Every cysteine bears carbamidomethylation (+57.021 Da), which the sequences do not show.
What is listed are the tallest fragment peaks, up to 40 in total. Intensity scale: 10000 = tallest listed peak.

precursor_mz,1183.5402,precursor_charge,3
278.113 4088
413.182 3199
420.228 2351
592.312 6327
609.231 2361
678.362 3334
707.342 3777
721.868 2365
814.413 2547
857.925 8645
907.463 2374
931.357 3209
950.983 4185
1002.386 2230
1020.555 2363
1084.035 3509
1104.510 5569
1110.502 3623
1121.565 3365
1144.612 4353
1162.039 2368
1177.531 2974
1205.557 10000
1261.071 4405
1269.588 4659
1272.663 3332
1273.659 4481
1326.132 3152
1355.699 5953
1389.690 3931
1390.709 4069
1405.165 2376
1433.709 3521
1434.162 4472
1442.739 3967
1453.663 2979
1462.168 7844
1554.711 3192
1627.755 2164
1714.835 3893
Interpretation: GYGYGQGGGTLQSDCFSVSGQSPHTTLVDTACIK, probability 99%
Theoretical neutral mass: 3547.5984 Da
Mass error: +0.1 ppm
Cleavages seen: 20 of 33
Organism: Psylliodes chrysocephalus
Residues whose order the peaks leave open: G1-G3, G5-Q6, G9-T10, C15-F16, G20-Q21, P23-H24, T26-V28, T30-A31, C32-K34
Fragment matches: y3 at 420.23, y5 at 592.31, y6 at 707.34, y9 at 1020.56, y10 at 1121.57, y12 at 1355.70, y12²⁺ at 678.36, y13 at 1442.74, y13²⁺ at 721.87, y15²⁺ at 814.41, y16 at 1714.84, y16²⁺ at 857.93, y17²⁺ at 907.46, y18²⁺ at 950.98, y20²⁺ at 1104.51, y21²⁺ at 1162.04, y22²⁺ at 1205.56, y23²⁺ at 1269.59, y24²⁺ at 1326.13, y26²⁺ at 1405.17, y28²⁺ at 1462.17, y30²⁺ at 1554.71, b3 at 278.11, y23-NH3²⁺ at 1261.07, y28-NH3²⁺ at 1453.66, y31-NH3²⁺ at 1627.76, b6-NH3 at 609.23, parent-H2O³⁺ at 1177.53

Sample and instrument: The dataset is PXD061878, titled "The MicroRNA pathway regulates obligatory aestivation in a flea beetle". The sample was prepared from Psylliodes chrysocephalus. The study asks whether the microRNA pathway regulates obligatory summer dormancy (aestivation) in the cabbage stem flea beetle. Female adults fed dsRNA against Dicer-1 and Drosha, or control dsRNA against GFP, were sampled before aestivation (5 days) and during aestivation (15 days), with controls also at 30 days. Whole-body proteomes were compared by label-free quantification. The proteins had been digested by trypsin. The mass spectrometer used was Q Exactive, with HCD as the fragmentation method.